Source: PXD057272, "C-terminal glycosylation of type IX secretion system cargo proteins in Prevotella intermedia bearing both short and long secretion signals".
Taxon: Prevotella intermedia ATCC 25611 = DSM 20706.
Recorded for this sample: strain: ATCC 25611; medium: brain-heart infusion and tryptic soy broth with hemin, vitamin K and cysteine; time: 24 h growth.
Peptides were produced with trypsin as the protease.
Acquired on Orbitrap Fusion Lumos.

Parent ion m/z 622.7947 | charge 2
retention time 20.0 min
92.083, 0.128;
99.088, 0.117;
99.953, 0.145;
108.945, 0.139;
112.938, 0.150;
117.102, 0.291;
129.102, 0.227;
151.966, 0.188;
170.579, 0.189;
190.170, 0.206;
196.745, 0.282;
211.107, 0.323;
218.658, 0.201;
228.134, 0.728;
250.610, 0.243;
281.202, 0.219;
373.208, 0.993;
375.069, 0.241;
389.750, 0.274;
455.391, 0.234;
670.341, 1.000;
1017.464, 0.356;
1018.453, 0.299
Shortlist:
1. VQM[+15.9949]EAPAEPEK (fairly confident, 90%)
Modified residues: oxidation on M3
Calculated mass: 1243.5755 Da
Precursor error: -0.5 ppm
Intensity explained: 51%
Backbone bonds with an ion: 3 of 10
Observed mass: 1243.575 Da
Residues whose order the peaks leave open: V1-Q2, M3-A5, P6-E8, P9-K11
Annotation:
92.083, 0.128 ?;
99.088, 0.117 ?;
99.953, 0.145 ?;
108.945, 0.139 ?;
112.938, 0.150 ?;
117.102, 0.291 ?;
129.102, 0.227 y1-H2O;
151.966, 0.188 ?;
170.579, 0.189 ?;
190.170, 0.206 ?;
196.745, 0.282 ?;
211.107, 0.323 b2-NH3;
218.658, 0.201 ?;
228.134, 0.728 b2;
250.610, 0.243 ?;
281.202, 0.219 ?;
373.208, 0.993 y3;
375.069, 0.241 ?;
389.750, 0.274 ?;
455.391, 0.234 ?;
670.341, 1.000 y6;
1017.464, 0.356 y9;
1018.453, 0.299 ?